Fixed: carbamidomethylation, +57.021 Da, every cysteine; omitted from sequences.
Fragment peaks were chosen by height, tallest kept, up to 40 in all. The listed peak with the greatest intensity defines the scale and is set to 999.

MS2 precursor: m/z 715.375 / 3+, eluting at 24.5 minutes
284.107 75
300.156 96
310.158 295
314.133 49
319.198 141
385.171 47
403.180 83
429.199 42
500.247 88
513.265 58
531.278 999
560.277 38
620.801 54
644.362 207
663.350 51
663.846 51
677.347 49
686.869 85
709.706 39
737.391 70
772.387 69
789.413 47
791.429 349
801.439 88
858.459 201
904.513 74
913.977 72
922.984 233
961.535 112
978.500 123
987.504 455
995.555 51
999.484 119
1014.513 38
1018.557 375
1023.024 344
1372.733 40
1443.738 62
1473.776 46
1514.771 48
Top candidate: VAEENKTK[Biotin]GGLFIPDTAK
Probability: 0.90
Could also be: n/a
Modified residues: biotinylation on K8
Formula: C95H154N24O30S
Theoretical neutral mass: 2143.0983 Da
Bonds covered: 14 of 17
Measured neutral mass: 2143.103 Da
Residues the ladder does not order: P14-D15, T16-K18
Peak annotations: 300.156 -> b3 | 314.133 -> internal PDT | 319.198 -> y3 | 385.171 -> internal PDTA | 429.199 -> b4 | 513.265 -> y5-H2O | 531.278 -> y5 | 620.801 -> b10 2+ | 644.362 -> y6 | 677.347 -> b11 2+ | 686.869 -> y11 2+ | 737.391 -> y12 2+ | 772.387 -> b7 | 791.429 -> y7 | 801.439 -> y13 2+ | 858.459 -> y14 2+ | 904.513 -> y8 | 913.977 -> y15-H2O 2+ | 922.984 -> y15 2+ | 961.535 -> y9 | 978.500 -> y16-H2O 2+ | 987.504 -> y16 2+ | 1014.513 -> y17-NH3 2+ | 1018.557 -> y10 | 1023.024 -> y17 2+ | 1372.733 -> y11 | 1473.776 -> y12

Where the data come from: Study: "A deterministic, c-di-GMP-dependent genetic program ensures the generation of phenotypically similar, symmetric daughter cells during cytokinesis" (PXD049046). Species: Myxococcus xanthus. Sample details: material: cells; treatment: biotin 100 µM and cephalexin 35 µg/ml; time: 4 h; medium: 1% CTT liquid medium; extract: streptavidin enrichment of biotinylated proteins, on-bead tryptic digest. Proteolysis: trypsin. Spectra were recorded on Orbitrap Exploris 480 using HCD fragmentation.